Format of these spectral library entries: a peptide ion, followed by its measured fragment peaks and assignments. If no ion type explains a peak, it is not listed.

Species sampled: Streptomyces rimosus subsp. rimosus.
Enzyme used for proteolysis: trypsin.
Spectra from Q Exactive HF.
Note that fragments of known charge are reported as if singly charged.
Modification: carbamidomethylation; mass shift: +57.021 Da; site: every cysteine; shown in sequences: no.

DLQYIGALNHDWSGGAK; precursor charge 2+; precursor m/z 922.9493
357.178 44 b(3)
520.242 30 b(4)
605.309 11 y(6)
720.331 7 y(7)
857.395 10 y(8)
914.445 11 p-NH3++
971.435 20 y(9)
1084.520 19 y(10)
1155.556 13 y(11)
1212.579 100 y(12)
1325.663 49 y(13)
1488.728 42 y(14)
1599.760 14 y(15)-NH3
1616.786 12 y(15)
Est. probability: 0.99

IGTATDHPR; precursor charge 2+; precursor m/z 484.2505
70.066 11 Imm-P
74.061 10 Imm-T
86.097 100 Imm-L/I
110.072 25 Imm-H
171.113 17 b(2)
175.119 28 y(1)
254.151 7 b(3)-H2O
272.174 25 y(2)
390.194 18 y(7)-H2O++
399.198 7 y(7)++
409.232 36 y(3)
524.256 6 y(4)
625.306 34 y(5)
696.346 35 y(6)
797.392 13 y(7)
836.403 39 y(8)-H2O
854.415 48 y(8)
967.499 45 p
Est. probability: 0.99

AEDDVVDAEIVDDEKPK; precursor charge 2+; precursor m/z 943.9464
173.093 18 a(2)
201.088 37 b(2)
215.104 7 DV internal
244.166 30 y(2)
316.114 26 b(3)
330.131 21 DDV internal
360.105 13 EDD internal
372.261 16 y(3)
415.183 9 VDAE internal
429.201 18 DDVV internal
431.141 63 b(4)
459.174 19 EDDV internal
501.306 16 y(4)
502.217 41 a(5)
512.199 9 b(5)-H2O
530.211 40 b(5)
616.333 18 y(5)
629.286 8 b(6)
731.360 15 y(6)
830.429 30 y(7)
1072.555 23 y(9)
1143.593 42 y(10)
1240.618 8 y(11)-H2O
1258.621 100 y(11)
1357.688 87 y(12)
1456.766 9 y(13)
Est. probability: 0.99